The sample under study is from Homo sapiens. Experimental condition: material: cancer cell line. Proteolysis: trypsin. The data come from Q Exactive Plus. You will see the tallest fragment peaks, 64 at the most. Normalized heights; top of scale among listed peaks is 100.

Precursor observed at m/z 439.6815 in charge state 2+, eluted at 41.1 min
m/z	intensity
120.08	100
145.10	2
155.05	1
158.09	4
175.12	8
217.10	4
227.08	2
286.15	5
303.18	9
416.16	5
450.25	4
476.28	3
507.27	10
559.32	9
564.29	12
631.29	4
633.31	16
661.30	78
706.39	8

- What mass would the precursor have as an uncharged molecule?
  The m/z less the proton mass (1.00728), all multiplied by 2, is 877.348 Da.

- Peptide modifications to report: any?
  Yes, it bears phosphorylation on S2.

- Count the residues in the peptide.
  It contains 8 residues.

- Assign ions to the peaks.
  120.08 -> imm F; 158.09 -> y1-17; 175.12 -> y1; 217.10 -> b2-98; 286.15 -> y3-17; 303.18 -> y3; 450.25 -> y4; 507.27 -> y5; 564.29 -> y6; 633.31 -> y7-98

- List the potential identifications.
  FS[Phospho]GGFGAR
Probability correct: 0.99
Close rivals: none